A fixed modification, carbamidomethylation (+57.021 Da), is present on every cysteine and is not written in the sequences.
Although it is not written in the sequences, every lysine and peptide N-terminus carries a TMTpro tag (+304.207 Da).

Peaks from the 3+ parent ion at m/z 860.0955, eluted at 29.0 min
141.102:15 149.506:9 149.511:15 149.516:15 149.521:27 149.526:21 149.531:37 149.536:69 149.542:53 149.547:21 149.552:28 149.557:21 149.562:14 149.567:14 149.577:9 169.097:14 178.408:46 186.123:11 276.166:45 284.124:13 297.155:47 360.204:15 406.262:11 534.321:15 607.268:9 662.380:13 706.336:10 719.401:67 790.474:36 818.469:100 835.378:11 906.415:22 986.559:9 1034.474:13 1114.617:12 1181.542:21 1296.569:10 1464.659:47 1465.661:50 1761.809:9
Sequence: TQQGVPAQPADFQAEVESDTR
Estimated confidence: 0.99
Mods: only the fixed ones
Backbone bonds with an ion: 15 of 20
Protein: Receptor-type tyrosine-protein phosphatase F (PTPRF, P10586)
Neutral mass: 2577.265 Da
Stretches of unproven order: P6-A7, P9-A10, E17-D19, T20-R21
Peak identities: y2 (276.166), y5 (607.268), y6 (706.336), y7 (835.378), y8 (906.415), y9 (1034.474), y10 (1181.542), y11 (1296.569), y13 (1464.659), b1 (406.262), b2 (534.321), b3 (662.380), b4 (719.401), b5 (818.469), b7 (986.559), b8 (1114.617), a5 (790.474), int PA-CO (141.102), int PA (169.097), int PAD (284.124), int PAQ (297.155), y13 M+1 (1465.661)

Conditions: Source species: Homo sapiens. Peptides were generated by digestion with trypsin. Spectra were recorded on Orbitrap Fusion Lumos using HCD fragmentation.